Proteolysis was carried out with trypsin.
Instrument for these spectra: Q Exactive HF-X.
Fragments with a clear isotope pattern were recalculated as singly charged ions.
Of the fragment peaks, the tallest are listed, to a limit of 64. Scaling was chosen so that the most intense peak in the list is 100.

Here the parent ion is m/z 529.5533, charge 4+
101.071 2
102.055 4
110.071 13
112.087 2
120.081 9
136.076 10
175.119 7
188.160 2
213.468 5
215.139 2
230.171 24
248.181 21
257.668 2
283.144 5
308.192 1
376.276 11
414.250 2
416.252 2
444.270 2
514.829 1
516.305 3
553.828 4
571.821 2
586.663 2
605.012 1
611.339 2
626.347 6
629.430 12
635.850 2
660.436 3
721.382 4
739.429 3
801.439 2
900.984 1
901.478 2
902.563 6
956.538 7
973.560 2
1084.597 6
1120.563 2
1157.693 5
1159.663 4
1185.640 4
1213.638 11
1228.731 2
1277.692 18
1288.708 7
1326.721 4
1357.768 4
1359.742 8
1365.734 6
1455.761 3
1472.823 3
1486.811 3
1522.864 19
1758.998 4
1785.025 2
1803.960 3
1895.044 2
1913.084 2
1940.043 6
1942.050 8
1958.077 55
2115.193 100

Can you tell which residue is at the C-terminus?
Arginine, symbol R.

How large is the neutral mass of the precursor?
It comes to 2114.184 Da, via (m/z − 1.00728) × 4.

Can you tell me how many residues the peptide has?
It has 13 residues.

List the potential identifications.
[+229.1629]-QRELAEQELEK[+229.1629]QR
ID confidence: high, 99%

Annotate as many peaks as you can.
imm. Q 101.071; imm. E 102.055; imm. R-NH3 112.087; y1 175.119; cleaved tag 230.171; b2^2+ 257.668; b5^2+ 414.250; y6^2+ 516.305; y7-NH3^2+ 571.821; y12^3+ 586.663; b11^3+ 605.012; b3-NH3 626.347; y8-H2O^2+ 635.850; y3 660.436; b4-NH3 739.429; y11^2+ 801.439; y5 902.563; b6 956.538; b7 1084.597; y7 1159.663; a8 1185.640; b8 1213.638; y8 1288.708; b9 1326.721; y9 1359.742; b10 1455.761; y10 1472.823; prec 2115.193

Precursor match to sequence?
The error is -0.4 ppm, given a calculated m/z of 529.5535.

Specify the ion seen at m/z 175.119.
The peak at m/z 175.119 is the ion y1, which here means the last residue (R), charge 1+.

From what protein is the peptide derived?
Plectin (PLEC, Q15149), residues 1823 to 1835.